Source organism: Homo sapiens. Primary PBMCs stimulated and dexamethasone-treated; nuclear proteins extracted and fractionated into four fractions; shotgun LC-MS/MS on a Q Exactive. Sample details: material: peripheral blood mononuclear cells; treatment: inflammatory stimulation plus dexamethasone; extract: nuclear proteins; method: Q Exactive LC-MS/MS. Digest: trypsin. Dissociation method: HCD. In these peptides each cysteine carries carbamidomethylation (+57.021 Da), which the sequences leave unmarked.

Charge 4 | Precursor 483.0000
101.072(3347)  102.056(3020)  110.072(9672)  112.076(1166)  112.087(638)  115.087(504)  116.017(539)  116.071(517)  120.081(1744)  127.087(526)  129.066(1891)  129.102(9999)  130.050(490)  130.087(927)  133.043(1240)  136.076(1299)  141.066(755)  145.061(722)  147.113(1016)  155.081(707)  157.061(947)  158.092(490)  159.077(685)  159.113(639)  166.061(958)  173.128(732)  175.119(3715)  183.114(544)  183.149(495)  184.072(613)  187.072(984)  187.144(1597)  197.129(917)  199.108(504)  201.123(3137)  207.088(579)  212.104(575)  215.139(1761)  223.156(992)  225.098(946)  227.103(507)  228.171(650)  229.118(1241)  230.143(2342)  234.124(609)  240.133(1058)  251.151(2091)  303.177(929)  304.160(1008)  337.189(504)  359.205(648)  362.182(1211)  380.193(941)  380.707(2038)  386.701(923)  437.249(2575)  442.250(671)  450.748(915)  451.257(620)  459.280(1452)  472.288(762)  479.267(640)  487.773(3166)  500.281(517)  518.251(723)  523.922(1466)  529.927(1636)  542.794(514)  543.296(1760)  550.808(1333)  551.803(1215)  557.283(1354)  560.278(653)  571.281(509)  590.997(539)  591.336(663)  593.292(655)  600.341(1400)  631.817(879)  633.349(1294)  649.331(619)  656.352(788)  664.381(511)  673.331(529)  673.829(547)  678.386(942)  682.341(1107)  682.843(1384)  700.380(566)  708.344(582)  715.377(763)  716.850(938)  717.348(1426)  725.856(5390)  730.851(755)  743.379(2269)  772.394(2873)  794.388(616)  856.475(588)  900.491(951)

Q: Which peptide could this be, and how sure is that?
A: VELHSTCQTISVDRQR (fairly confident, 90%)

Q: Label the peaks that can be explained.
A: 175.12 is y1, 303.18 is y2, 459.28 is y3, 230.14 is y3++, 337.19 is y5++, 380.71 is y6++, 437.25 is y7++, 487.77 is y8++, 551.80 is y9++, 631.82 is y10++, 682.34 is y11++, 725.86 is y12++, 794.39 is y13++, 529.93 is y13+++, 229.12 is b2, 240.13 is b4++, 158.09 is y1-NH3, 442.25 is y3-NH3, 557.28 is y4-NH3, 656.35 is y5-NH3, 743.38 is y6-NH3, 542.79 is y9-H2O++, 673.33 is y11-H2O++, 673.83 is y11-NH3++, 716.85 is y12-H2O++, 717.35 is y12-NH3++, 649.33 is b6-H2O, 201.12 is a2, 187.14 is internal TI-CO, 197.13 is internal TI-H2O, 207.09 is internal HS-H2O, 215.14 is internal TI, 223.16 is internal LH-CO, 225.10 is internal HS, 251.15 is internal LH, 362.18 is internal ELH-H2O, 380.19 is internal ELH, 101.07 is Imm-Q, 102.06 is Imm-E, 110.07 is Imm-H, 112.09 is Imm-R-NH3, 133.04 is Imm-C(cam), 682.84 is y11++ M+1

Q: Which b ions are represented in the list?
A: b2 and b4.

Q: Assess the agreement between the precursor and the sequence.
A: The m/z should be 482.9956 in theory, so the error is +9.1 ppm.

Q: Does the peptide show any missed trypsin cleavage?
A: 1; cleavage was missed after R14.